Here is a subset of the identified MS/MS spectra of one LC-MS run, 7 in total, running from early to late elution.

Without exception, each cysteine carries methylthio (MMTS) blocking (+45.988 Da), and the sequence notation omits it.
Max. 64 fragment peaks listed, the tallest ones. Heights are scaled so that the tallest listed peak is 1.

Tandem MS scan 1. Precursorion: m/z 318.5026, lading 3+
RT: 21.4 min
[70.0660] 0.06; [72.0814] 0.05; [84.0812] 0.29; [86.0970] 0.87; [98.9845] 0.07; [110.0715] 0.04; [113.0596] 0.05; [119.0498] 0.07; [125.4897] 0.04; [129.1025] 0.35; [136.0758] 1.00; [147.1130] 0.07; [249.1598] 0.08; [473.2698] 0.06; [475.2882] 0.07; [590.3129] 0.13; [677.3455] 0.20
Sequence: YISDAEKK
Assignment confidence: high, 99%
Precursor error: -0.6 ppm
Source protein: Glutathione synthetase GSH2 (GSH2, Q08220)
Measured neutral mass: 952.486 Da
Interpreted peaks:
| m/z | ion |
|---|---|
| 136.0758 | imm(Y) |
| 86.0970 | imm(L/I) |
| 129.1025 | y1-H2O |
| 84.0812 | imm(K-NH3) |
| 677.3455 | y6 |
| 590.3129 | y5 |
| 249.1598 | a2 |
| 147.1130 | y1 |
| 475.2882 | y4 |

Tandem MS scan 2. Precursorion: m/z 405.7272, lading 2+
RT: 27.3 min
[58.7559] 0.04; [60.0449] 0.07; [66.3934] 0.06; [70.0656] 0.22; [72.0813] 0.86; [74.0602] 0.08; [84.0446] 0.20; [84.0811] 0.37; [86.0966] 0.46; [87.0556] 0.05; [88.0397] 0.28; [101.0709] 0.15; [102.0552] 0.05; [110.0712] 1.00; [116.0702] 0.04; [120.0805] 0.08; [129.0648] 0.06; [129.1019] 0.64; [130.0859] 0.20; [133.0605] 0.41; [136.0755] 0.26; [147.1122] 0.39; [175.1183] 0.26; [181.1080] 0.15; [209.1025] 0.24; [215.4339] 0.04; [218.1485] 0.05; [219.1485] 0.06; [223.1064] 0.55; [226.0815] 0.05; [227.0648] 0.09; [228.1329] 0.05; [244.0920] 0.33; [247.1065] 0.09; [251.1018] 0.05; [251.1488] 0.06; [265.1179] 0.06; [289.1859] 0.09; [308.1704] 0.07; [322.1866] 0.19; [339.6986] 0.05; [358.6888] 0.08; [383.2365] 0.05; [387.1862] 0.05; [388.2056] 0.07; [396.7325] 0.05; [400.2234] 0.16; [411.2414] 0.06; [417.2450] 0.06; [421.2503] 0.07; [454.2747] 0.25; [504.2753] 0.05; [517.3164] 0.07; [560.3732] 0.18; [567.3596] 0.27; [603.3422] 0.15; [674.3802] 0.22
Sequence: DQLAHVK
Assignment confidence: fairly high, 90%
Precursor error: +0.4 ppm
Source protein: Serine/threonine-protein kinase CBK1 (CBK1, P53894)
Measured neutral mass: 809.440 Da
Interpreted peaks:
| m/z | ion |
|---|---|
| 110.0712 | imm(H) |
| 72.0813 | imm(V) |
| 129.1019 | y1-H2O |
| 86.0966 | imm(L/I) |
| 147.1122 | y1 |
| 84.0811 | imm(K-NH3) |
| 244.0920 | b2 |
| 88.0397 | a1 |
| 567.3596 | y5 |
| 454.2747 | y4 |
| 209.1025 | int AH |
| 84.0446 | imm(Q-NH3) |
| 130.0859 | y1-NH3 |
| 322.1866 | int LAH |
| 101.0709 | imm(Q) |
| 181.1080 | int AH-CO |
| 227.0648 | b2-NH3 |
| 308.1704 | int AHV |
| 383.2365 | y3 |
| 226.0815 | b2-H2O |
| 339.6986 | y6-NH3²⁺ |

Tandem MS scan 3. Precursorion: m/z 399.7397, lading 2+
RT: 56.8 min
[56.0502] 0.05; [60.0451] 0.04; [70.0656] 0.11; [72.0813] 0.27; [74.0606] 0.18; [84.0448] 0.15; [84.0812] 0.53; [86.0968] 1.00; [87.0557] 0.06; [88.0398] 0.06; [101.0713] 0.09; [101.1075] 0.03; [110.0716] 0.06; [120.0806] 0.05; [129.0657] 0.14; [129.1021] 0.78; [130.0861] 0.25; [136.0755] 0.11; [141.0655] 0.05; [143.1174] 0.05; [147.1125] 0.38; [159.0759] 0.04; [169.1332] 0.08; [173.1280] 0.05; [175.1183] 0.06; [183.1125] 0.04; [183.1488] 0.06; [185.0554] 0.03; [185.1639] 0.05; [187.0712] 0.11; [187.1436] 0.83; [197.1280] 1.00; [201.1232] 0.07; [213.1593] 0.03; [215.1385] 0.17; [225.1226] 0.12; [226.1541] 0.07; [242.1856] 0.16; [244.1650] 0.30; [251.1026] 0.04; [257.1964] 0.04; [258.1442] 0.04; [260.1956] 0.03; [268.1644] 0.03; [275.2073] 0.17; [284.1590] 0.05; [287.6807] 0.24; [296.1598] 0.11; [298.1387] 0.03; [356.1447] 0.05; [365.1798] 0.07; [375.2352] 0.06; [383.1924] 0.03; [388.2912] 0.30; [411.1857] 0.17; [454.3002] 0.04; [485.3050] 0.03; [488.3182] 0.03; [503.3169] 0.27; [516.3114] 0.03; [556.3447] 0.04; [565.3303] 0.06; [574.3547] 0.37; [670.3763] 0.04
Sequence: [Gln->pyro-Glu]-QIADLKK
Assignment confidence: high, 99%
Precursor error: +0.2 ppm
Source protein: FACT complex subunit SPT16 (SPT16, P32558)
Measured neutral mass: 797.465 Da
Interpreted peaks:
| m/z | ion |
|---|---|
| 197.1280 | a2 |
| 86.0968 | imm(L/I) |
| 129.1021 | y1-H2O |
| 84.0812 | imm(K-NH3) |
| 147.1125 | y1 |
| 574.3547 | y5 |
| 388.2912 | y3 |
| 503.3169 | y4 |
| 130.0861 | y1-NH3 |
| 287.6807 | y5²⁺ |
| 275.2073 | y2 |
| 411.1857 | b4 |
| 242.1856 | int LK |
| 84.0448 | a1 |
| 225.1226 | b2 |
| 296.1598 | b3 |
| 187.0712 | int AD |
| 101.0713 | imm(Q) |
| 88.0398 | imm(D) |
| 257.1964 | y2-H2O |
| 556.3447 | y5-H2O |
| 159.0759 | int AD-CO |
| 268.1644 | a3 |
| 485.3050 | y4-H2O |
| 101.1075 | imm(K) |
| 383.1924 | a4 |

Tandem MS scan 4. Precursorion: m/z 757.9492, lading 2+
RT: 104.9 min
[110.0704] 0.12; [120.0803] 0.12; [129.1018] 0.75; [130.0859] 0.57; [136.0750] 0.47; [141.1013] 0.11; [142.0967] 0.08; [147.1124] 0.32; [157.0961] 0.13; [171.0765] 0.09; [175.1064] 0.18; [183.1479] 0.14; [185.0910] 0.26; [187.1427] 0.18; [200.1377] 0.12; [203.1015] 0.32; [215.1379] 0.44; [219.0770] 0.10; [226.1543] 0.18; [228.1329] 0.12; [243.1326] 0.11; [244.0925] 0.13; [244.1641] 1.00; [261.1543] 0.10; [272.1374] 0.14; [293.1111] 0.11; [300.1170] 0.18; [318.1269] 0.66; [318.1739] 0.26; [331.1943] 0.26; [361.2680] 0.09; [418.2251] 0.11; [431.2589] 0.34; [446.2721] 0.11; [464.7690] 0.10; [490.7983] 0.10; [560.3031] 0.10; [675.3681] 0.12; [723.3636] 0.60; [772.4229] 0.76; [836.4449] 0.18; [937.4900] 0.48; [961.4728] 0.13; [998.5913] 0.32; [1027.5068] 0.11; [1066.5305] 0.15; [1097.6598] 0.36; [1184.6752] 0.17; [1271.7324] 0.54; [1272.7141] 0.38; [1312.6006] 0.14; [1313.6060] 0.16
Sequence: RATILALTSAVSSPK
Assignment confidence: fairly high, 90%
Precursor error: +0.7 ppm
Source protein: Translation initiation factor eIF2B subunit delta (GCD2, P12754)
Measured neutral mass: 1513.884 Da
Interpreted peaks:
| m/z | ion |
|---|---|
| 244.1641 | y2 |
| 129.1018 | y1-H2O |
| 130.0859 | y1-NH3 |
| 1271.7324 | b13 |
| 1097.6598 | b11 |
| 147.1124 | y1 |
| 998.5913 | b10 |
| 331.1943 | y3 |
| 226.1543 | y2-H2O |
| 1184.6752 | b12 |
| 675.3681 | y7 |
| 418.2251 | y4 |
| 490.7983 | b10-H2O²⁺ |

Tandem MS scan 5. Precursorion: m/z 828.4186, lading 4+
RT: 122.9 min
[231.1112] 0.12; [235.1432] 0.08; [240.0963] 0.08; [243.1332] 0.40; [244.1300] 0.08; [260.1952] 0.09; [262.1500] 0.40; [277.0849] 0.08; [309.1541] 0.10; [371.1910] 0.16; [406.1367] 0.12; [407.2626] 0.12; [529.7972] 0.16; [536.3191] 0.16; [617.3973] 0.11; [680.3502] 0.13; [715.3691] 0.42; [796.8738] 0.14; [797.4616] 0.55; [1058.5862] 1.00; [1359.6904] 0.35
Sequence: IEQFM[Oxidation]EEM[Oxidation]YQDKLPPNVKPNETPIFLK
Assignment confidence: fairly high, 90%
Precursor error: +4.6 ppm
Source protein: Squalene synthase ERG9 (ERG9, P29704)
Measured neutral mass: 3309.645 Da
Interpreted peaks:
| m/z | ion |
|---|---|
| 1058.5862 | y9 |
| 797.4616 | y14²⁺ |
| 243.1332 | b2 |
| 529.7972 | y9²⁺ |
| 536.3191 | int PPNVK |
| 371.1910 | b3 |
| 407.2626 | y3 |
| 617.3973 | y5 |
| 309.1541 | int PPN |
| 260.1952 | y2 |
| 244.1300 | int DK |
| 277.0849 | int M[Oxidation]E |

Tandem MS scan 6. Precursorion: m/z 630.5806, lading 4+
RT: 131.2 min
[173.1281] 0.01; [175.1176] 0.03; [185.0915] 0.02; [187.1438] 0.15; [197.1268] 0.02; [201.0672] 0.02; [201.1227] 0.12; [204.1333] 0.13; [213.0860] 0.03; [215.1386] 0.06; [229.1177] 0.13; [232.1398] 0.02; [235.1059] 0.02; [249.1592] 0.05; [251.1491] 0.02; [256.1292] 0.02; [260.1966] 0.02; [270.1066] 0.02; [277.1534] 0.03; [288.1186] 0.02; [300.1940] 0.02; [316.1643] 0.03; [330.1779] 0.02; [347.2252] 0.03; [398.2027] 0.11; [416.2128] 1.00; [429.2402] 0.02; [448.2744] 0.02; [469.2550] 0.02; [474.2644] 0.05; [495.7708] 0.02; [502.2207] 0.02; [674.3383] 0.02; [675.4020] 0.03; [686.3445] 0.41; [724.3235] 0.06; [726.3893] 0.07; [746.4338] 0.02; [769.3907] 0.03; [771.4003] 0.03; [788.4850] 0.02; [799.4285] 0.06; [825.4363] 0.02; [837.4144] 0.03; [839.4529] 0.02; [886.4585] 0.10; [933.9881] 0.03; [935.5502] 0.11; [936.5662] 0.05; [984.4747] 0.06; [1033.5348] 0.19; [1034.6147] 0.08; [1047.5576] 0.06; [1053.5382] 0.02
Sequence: SPAFIHSIDENHHVFLNLTSLK
Assignment confidence: fairly high, 90%
Precursor error: -1.4 ppm
Source protein: Pre-mRNA-splicing factor SAD1 (SAD1, P43589)
Measured neutral mass: 2518.293 Da
Interpreted peaks:
| m/z | ion |
|---|---|
| 935.5502 | y8 |
| 1034.6147 | y9 |
| 347.2252 | y3 |
| 933.9881 | y16²⁺ |
| 675.4020 | y6 |
| 185.0915 | b2 |
| 788.4850 | y7 |
| 256.1292 | b3 |
| 448.2744 | y4 |
| 260.1966 | y2 |

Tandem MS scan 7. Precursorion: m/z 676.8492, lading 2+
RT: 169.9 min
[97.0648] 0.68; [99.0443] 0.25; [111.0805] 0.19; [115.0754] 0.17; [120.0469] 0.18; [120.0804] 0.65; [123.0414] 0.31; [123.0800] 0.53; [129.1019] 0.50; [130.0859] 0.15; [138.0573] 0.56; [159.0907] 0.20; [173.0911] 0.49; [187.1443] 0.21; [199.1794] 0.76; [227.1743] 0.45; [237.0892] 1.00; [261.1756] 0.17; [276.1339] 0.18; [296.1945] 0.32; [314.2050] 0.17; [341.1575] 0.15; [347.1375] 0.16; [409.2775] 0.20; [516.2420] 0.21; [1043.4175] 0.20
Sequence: LLSLWEVFQM[Oxidation]A
Assignment confidence: fairly high, 90%
Precursor error: -0.6 ppm
Source protein: DNA-directed RNA polymerase III subunit RPC3 (RPC82, P32349)
Measured neutral mass: 1351.684 Da
Interpreted peaks:
| m/z | ion |
|---|---|
| 237.0892 | y2 |
| 199.1794 | a2 |
| 120.0804 | imm(F) |
| 173.0911 | y2-CH4SO |
| 227.1743 | b2 |
| 296.1945 | b3-H2O |
| 516.2420 | int SLWE |
| 409.2775 | b4-H2O |
| 159.0907 | imm(W) |
| 276.1339 | int FQ |
| 314.2050 | b3 |
| 347.1375 | y3-H2O |

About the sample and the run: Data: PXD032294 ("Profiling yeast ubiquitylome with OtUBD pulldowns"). Source organism: Saccharomyces cerevisiae. The sample: material: whole cell lysate, affinity pulldown eluate; medium: YPD; time: mid-exponential phase. Digestion was done with trypsin. Acquisition instrument: Q Exactive.